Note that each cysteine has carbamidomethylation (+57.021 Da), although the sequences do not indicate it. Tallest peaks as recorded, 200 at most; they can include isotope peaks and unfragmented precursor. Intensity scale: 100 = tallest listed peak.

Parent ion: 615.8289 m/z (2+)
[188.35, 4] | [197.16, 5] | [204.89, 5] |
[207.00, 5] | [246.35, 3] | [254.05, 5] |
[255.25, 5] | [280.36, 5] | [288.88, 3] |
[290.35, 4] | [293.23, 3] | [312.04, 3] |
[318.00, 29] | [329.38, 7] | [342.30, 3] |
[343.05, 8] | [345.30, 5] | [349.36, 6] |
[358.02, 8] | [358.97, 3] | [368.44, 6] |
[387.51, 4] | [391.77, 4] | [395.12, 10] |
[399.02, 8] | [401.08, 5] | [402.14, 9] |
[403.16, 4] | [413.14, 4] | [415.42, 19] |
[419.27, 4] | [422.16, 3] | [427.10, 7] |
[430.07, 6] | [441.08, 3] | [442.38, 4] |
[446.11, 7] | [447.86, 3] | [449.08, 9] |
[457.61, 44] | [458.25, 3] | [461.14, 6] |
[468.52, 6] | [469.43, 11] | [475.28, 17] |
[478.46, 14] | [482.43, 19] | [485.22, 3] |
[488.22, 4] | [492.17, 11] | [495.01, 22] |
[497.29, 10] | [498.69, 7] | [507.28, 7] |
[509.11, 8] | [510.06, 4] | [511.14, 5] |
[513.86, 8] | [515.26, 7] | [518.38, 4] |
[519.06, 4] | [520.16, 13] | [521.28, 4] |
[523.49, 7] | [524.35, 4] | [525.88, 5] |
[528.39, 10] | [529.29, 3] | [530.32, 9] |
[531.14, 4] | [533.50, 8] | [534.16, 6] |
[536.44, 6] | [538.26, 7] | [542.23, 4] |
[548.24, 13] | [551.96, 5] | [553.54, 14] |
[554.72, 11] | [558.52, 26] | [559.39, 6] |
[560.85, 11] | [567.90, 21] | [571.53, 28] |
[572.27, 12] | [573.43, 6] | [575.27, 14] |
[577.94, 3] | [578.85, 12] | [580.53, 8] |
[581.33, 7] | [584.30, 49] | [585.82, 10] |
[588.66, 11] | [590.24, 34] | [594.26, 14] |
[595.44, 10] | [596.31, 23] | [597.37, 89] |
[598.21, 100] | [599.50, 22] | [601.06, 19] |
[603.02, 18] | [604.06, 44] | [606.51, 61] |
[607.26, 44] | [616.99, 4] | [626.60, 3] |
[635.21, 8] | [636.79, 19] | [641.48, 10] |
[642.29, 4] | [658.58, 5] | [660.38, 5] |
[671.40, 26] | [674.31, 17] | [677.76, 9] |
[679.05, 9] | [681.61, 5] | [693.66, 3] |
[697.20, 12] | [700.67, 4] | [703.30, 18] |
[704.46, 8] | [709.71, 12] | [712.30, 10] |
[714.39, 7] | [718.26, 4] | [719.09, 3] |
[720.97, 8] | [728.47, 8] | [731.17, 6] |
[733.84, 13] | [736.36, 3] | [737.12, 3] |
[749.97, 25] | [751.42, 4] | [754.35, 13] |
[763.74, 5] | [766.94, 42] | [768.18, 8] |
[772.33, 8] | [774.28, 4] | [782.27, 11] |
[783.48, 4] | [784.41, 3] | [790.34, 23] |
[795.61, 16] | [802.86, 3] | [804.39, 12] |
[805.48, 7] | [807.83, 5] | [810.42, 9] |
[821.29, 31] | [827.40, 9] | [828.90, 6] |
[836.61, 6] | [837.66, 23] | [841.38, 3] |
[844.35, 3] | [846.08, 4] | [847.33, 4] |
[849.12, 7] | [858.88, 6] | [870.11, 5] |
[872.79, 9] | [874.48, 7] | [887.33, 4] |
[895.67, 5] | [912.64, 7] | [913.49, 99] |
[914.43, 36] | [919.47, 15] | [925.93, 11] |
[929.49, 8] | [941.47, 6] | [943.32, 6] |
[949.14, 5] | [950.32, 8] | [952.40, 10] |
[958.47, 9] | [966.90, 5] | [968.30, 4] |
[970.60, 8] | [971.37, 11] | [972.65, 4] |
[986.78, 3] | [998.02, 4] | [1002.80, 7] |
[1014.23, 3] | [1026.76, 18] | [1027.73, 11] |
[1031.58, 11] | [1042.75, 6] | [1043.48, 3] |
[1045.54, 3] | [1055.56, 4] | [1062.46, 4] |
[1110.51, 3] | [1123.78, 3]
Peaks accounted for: 590.24 is y_6, 703.30 is y_7 +L, 913.49 is y_9 +PI, 457.61 is y_9^2, 1026.76 is y_10 +I, 318.00 is b_3 +GM(+15.99)I, 528.39 is b_5 +PI, 641.48 is b_6 +L, 712.30 is b_7 +A, 841.38 is b_8 +E, 572.27 is y_6-18, 606.51 is precursor-18^2, 529.29 is b_5+i, 642.29 is b_6+i, 704.46 is y_7+i, 914.43 is y_9+i, 1027.73 is y_10+i
ID: GM(+15.99)IPILAEGSAR (0.85)
Mods: oxidation on M2 | Formula: C52H91N15O17S | Precursor mass error: -0.5 ppm | Matched intensity: 19% | Backbone bonds with an ion: 6 of 11

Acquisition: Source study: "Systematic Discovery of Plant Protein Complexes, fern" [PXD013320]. Sample species: Ceratopteris richardii. Conditions of this sample: run type: fraction series; material: frond extract; extract: native extract, size exclusion chromatography. The enzyme used for digestion was trypsin. Which instrument? Orbitrap Fusion. Fragments were measured at unit resolution, so match them within 0.5 m/z.